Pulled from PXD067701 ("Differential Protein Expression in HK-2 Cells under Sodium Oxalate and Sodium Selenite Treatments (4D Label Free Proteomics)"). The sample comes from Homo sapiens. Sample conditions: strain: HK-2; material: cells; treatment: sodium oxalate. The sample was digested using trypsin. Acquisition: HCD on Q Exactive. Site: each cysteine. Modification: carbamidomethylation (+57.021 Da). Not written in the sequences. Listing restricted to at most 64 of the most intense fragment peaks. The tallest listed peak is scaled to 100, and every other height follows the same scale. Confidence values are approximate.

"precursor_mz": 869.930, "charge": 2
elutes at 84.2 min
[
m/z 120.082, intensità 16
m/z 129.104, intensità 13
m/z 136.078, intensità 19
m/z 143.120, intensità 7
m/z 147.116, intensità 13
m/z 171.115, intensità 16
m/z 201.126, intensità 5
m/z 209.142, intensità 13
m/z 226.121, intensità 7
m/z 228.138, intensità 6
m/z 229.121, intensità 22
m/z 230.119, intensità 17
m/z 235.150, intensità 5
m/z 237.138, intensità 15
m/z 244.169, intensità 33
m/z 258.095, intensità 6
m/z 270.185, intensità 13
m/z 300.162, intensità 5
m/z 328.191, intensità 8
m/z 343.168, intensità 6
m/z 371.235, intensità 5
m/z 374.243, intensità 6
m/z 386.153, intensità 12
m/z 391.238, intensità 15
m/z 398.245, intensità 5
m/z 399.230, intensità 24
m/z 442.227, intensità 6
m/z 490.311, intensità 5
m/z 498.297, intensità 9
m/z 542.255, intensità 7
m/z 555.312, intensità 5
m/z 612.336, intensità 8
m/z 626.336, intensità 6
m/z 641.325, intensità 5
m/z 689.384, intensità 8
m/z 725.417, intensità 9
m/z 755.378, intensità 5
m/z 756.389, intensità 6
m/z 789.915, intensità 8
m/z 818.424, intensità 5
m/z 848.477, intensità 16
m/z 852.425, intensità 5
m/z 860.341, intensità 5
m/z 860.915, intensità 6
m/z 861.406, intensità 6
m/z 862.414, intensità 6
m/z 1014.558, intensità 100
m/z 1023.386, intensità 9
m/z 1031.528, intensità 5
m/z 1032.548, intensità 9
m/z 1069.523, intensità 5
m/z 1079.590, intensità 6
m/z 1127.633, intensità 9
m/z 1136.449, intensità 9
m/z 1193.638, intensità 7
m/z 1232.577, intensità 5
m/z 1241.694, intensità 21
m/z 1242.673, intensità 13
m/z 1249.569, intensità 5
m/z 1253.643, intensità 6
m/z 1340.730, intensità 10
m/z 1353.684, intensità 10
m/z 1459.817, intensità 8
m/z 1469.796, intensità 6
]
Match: CPQCNAEYLIVFPK
Chance of being right: 0.99
Modified residues: only the fixed ones
Chemical formula: C78H119N19O22S2
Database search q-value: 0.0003
Observed mass: 1737.845 Da
Specificity: one end was not made by the enzyme
Order not fixed by the main ion series: C4-Y8
Fragment ions: y_1 147.12; y_2 244.17; y_3 391.24; y_4 490.31; y_11 1353.68; y_13++ 789.92; b_2 258.10; b_3 386.15; b_8 1023.39; b_9 1136.45; b_10 1249.57; y_1-H2O 129.10; precursor-H2O++ 860.92; precursor-NH3++ 861.41; immonium F 120.08; immonium Y 136.08